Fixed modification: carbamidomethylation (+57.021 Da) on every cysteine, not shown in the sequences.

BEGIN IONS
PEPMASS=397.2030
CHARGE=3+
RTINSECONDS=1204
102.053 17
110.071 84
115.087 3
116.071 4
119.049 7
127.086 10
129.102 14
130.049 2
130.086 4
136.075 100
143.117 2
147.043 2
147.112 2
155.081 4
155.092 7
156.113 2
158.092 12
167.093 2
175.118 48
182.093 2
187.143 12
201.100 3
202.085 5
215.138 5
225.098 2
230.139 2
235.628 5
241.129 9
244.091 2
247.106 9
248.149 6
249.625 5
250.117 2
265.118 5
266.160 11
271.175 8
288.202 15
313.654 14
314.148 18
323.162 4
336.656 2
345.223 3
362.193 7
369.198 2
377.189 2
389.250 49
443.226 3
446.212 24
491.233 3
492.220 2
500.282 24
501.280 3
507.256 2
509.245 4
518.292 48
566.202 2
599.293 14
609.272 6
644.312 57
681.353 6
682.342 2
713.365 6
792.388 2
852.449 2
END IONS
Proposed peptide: HKNEYETIR
Estimated confidence: 99%
Other candidates: -
Molecular formula: C51H80N16O17
Monoisotopic mass: 1188.5887 Da
Mass error: -1.3 ppm
Bonds covered: 6 of 8
Protein: Uncharacterized protein (HMPREF9195_00763, A0AA87TFE8)
Residues: 595-603
Order taken from the database: H1-K2, N3-E4
Labelled peaks: 102.05 immonium E; 110.07 immonium H; 136.08 immonium Y; 158.09 y1-NH3; 175.12 y1; 182.09 b3-NH3++; 187.14 internal-TI-CO; 215.14 internal-TI; 244.09 internal-NE; 248.15 b2-H2O; 266.16 b2; 271.18 y2-NH3; 288.20 y2; 336.66 b5++; 362.19 b3-H2O; 389.25 y3; 491.23 b4-H2O; 492.22 b4-NH3; 500.28 y4-H2O; 509.25 b4; 518.29 y4; 681.35 y5; 792.39 y6-H2O

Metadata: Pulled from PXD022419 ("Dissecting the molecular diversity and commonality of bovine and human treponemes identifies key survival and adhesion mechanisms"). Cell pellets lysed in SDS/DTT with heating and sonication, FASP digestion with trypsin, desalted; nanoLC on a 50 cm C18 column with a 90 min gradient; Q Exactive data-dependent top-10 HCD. Recorded for this sample: material: cell pellet. Proteins were digested with trypsin. Acquisition was done on Q Exactive.